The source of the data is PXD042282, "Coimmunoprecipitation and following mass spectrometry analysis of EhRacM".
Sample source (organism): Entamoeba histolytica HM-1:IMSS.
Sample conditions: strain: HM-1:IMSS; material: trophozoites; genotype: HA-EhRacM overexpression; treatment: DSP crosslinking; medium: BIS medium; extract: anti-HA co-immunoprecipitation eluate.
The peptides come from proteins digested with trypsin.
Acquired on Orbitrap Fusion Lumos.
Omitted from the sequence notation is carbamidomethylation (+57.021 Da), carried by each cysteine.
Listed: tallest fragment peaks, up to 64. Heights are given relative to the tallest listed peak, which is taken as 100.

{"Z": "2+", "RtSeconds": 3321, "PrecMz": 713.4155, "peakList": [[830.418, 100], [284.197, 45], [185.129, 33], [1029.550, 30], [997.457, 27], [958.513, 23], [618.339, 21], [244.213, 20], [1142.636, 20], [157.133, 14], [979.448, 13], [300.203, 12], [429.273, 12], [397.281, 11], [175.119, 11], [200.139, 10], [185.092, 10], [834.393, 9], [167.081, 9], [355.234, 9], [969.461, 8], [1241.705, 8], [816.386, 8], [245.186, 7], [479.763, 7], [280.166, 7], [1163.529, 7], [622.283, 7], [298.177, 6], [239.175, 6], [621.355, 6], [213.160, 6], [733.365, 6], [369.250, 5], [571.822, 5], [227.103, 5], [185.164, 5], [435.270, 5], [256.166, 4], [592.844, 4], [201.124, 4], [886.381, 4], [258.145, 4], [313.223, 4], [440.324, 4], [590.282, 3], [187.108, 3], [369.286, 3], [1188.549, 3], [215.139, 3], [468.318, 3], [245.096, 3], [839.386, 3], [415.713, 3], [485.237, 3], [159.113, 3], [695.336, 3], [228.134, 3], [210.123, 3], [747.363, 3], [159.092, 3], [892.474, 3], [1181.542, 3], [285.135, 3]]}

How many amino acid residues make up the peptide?
A total of 13 residues.

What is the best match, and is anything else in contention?
ALVLAKPDAVCIR (0.99)

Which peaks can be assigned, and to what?
157.133: a2
175.119: y1
185.129: b2
185.164: int. LV-CO
200.139: int. AK
213.160: int. LV
284.197: b3
313.223: int. LAK
369.286: a4
397.281: b4
415.713: y7++
440.324: a5
468.318: b5
479.763: y8++
571.822: y10++
618.339: y5
621.355: y11++
733.365: y6
830.418: y7
958.513: y8
1029.550: y9
1142.636: y10
1241.705: y11

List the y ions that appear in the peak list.
y1, y5, y6, y7, y8, y9, y10 and y11.

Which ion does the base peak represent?
You are looking at y7 at m/z 830.418, which corresponds to the last 7 residues (PDAVCIR), charge 1+.

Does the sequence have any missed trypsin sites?
No missed sites.

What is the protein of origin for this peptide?
nucleoside-diphosphate kinase (EHI_104360, C4LZ47), residues 6 to 18.